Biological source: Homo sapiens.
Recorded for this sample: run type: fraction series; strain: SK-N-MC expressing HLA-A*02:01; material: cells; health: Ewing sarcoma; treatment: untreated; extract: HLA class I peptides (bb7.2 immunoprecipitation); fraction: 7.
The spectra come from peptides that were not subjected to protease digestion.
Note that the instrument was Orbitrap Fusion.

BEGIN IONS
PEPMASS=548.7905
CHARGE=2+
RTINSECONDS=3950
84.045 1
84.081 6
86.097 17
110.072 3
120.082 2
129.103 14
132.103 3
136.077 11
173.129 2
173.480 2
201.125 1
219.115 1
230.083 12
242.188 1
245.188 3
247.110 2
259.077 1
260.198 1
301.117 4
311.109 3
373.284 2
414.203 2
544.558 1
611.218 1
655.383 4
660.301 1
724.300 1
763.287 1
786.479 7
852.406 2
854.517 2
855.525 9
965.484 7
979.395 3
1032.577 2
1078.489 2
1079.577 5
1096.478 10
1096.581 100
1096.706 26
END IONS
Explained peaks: 1096.581 (precursor), 86.097 (imm(L/I)), 136.077 (imm(Y)), 786.479 (y7), 965.484 (b8), 84.081 (imm(K-NH3)), 301.117 (int(AND)), 311.109 (b2), 132.103 (y1), 245.188 (y2), 247.110 (b2-CH4SO), 414.203 (int(ANDL)), 373.284 (y3), 852.406 (b7), 611.218 (b5), 724.300 (b6), 660.301 (b6-CH4SO)
Match: YM[Oxidation]ANDLKLL
Probability: 99%
Lower-ranked matches: n/a
Modifications: oxidation on M2; Elemental formula: C49H81N11O15S; Precursor mass error: +2.7 ppm; Share of listed intensity explained: 61%; From protein: Glutathione S-transferase kappa 1 (GSTK1, Q9Y2Q3); Position in protein: 65-73; Protein's organism: Homo sapiens